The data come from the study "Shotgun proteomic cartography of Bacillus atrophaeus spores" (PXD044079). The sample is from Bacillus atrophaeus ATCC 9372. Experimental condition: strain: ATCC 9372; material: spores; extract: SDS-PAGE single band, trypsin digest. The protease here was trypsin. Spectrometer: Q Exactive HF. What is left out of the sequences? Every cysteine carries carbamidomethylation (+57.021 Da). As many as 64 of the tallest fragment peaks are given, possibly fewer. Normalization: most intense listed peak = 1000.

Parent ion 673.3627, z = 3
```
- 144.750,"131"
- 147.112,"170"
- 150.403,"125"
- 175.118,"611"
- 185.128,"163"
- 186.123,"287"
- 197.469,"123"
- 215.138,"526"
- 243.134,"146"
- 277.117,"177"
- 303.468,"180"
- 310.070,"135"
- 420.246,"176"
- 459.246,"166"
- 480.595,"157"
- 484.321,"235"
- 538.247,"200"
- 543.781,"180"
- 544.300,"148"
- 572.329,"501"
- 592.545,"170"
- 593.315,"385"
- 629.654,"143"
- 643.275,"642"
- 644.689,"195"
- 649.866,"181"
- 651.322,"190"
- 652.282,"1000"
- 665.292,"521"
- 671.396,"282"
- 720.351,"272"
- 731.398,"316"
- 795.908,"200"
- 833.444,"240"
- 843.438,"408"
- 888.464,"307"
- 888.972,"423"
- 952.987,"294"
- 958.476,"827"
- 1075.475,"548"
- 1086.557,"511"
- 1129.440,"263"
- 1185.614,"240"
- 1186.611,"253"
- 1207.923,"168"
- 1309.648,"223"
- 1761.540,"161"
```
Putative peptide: LEGKEYIVKDGDVIHFR (secure, 99%)
Mods: none
Molecular formula: C92H144N24O27
Theoretical neutral mass: 2017.0633 Da
Mass error: +1.5 ppm
Share of listed intensity explained: 51%
Organism: Bacillus atrophaeus
Precursor neutral mass: 2017.066 Da
Stretches of unproven order: G3-K4, G11-D12, H15-F16
Peak labels: 175.118 -> y1; 186.123 -> int GK; 215.138 -> a2; 243.134 -> b2; 459.246 -> y3; 543.781 -> y9++; 572.329 -> y4; 593.315 -> y10++; 649.866 -> y11++; 671.396 -> y5; 720.351 -> b6; 731.398 -> y12++; 795.908 -> y13++; 833.444 -> b7; 843.438 -> y7; 888.464 -> y15++; 888.972 -> y15++ isotope; 952.987 -> y16++; 958.476 -> y8; 1086.557 -> y9